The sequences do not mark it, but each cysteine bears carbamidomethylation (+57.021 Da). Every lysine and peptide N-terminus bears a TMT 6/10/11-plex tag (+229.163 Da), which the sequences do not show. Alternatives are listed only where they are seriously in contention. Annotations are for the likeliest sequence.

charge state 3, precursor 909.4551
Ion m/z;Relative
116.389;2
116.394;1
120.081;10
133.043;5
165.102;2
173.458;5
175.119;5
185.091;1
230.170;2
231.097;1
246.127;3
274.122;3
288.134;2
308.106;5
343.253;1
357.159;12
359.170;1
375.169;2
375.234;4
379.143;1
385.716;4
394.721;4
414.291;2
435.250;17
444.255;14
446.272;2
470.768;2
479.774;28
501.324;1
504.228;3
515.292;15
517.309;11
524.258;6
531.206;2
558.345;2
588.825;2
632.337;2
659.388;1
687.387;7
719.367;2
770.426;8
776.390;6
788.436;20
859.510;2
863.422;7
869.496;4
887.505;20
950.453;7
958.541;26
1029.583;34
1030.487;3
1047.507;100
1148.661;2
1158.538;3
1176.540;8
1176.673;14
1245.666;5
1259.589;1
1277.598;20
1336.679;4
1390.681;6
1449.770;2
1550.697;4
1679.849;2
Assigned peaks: 175.119 [y1], 375.234 [y3], 446.272 [y4], 517.309 [y5], 632.337 [y6], 719.367 [y7], 776.390 [y8], 863.422 [y9], 950.453 [y10], 1047.507 [y11], 524.258 [y11^2+], 1176.540 [y12], 1277.598 [y13], 1390.681 [y14], 343.253 [b1], 414.291 [b2], 501.324 [b3], 558.345 [b4], 687.387 [b5], 788.436 [b6], 887.505 [b7], 958.541 [b8], 1029.583 [b9], 1336.679 [b11], 1449.770 [b12], 1679.849 [b14], 1030.487 [y11-17], 1158.538 [y12-18], 1259.589 [y13-18], 770.426 [b6-18], 869.496 [b7-18], 659.388 [a5], 859.510 [a7], 185.091 [PS internal], 231.097 [ET internal], 246.127 [CL-28 internal], 274.122 [CL internal], 308.106 [FC internal], 357.159 [CLT-18 internal], 375.169 [CLT internal], 379.143 [AFC internal], 531.206 [PSSGSD internal], 120.081 [imm(F)], 133.043 [imm(C(cam))], 230.170 [intact tag]
Best candidate: LASGETVAAFCLTEPSSGSDAASIR 0.99
Modifications: only the fixed ones | Formula: C112[13C]4H189N30[15N]O42S | Mass error: +0.1 ppm | Share of listed intensity explained: 75% | Cleavages seen: 22 of 24 | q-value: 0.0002 | Organism: Homo sapiens | Residues whose order the peaks leave open: F10-C11, S23-I24

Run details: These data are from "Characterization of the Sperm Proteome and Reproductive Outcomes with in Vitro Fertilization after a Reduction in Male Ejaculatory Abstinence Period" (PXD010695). The biological source of the sample is Homo sapiens. Sample conditions: material: sperm from semen; clinical group: normal. The digesting enzyme was trypsin. MS/MS on Orbitrap Fusion, fragmentation by HCD.